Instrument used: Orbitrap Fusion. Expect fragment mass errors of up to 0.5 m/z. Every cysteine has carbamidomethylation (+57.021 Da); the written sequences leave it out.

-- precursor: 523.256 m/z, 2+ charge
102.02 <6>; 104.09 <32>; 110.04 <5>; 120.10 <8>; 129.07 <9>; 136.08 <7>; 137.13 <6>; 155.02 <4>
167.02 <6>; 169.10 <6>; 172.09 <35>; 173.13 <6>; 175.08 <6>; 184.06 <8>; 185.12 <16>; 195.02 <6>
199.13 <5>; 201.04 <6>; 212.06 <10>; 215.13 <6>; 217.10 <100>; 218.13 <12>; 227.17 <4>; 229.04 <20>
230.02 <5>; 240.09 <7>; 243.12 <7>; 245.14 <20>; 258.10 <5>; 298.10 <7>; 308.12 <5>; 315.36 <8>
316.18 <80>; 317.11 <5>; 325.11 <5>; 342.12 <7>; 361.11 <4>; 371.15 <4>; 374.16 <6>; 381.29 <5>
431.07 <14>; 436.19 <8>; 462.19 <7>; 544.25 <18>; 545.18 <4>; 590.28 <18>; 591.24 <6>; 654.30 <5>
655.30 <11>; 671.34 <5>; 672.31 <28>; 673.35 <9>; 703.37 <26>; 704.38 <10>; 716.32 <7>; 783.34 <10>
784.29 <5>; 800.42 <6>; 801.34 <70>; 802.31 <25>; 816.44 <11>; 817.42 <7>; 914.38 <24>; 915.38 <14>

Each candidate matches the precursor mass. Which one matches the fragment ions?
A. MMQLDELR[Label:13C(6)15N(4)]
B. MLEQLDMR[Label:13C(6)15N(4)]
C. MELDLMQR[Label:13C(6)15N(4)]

Best fit: B
Matches among the b and y ions: 5 for A, 9 for B and 4 for C.

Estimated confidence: 0.99
Peak labels:
y1-H2O: 167.02
y1: 185.12
a2: 217.10
b2-H2O: 227.17
b2: 245.14
y2-H2O: 298.10
y2: 316.18
b3: 374.16
y3: 431.07
y4: 544.25
y4 isotope: 545.18
y5-H2O: 654.30
y5-NH3: 655.30
y5: 672.31
y5 isotope: 673.35
y6-H2O: 783.34
y6: 801.34
y6 isotope: 802.31
y7: 914.38
y7 isotope: 915.38